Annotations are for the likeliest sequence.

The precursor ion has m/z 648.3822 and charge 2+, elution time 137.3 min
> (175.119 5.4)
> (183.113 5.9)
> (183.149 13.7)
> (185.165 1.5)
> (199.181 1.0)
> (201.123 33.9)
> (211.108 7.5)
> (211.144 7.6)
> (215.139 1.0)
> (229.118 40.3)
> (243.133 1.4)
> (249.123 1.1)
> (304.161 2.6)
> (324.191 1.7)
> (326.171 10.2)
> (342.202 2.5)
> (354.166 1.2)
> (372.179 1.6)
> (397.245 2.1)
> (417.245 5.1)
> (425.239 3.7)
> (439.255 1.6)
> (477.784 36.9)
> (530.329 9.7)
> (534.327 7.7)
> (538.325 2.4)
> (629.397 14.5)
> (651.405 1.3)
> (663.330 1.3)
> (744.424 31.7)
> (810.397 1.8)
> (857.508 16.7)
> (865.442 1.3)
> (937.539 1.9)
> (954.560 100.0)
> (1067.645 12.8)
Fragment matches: y1 at 175.119 | y2 at 304.161 | y3 at 417.245 | y4 at 530.329 | y5 at 629.397 | y6 at 744.424 | y7 at 857.508 | y8 at 954.560 | y8++ at 477.784 | y9 at 1067.645 | y9++ at 534.327 | b2 at 229.118 | b3 at 342.202 | b4 at 439.255 | y8-NH3 at 937.539 | b2-H2O at 211.108 | b3-H2O at 324.191 | a2 at 201.123 | int LP-CO at 183.149 | int LP at 211.144 | int LE-CO at 215.139 | int LE at 243.133 | int PLD at 326.171 | int PLDV at 425.239 | int PLDVL at 538.325 | int PLDVLL at 651.405
Peptide call: EVLPLDVLLER
Match confidence: high, 99%
Formula: C59H102N14O18
Monoisotopic mass: 1294.7497 Da
Matched intensity: 95%
Bonds covered: 9 of 10
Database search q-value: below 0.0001
Protein: Glutamate--tRNA ligase (gltX, O67271)
Location: 320-330
Neutral mass: 1294.750 Da
Stretches of unproven order: E1-V2

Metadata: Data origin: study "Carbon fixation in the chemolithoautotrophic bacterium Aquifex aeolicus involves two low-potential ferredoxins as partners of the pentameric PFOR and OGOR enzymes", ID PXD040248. Derived from Aquifex aeolicus. The digest was prepared with trypsin. Setup: Q Exactive, HCD.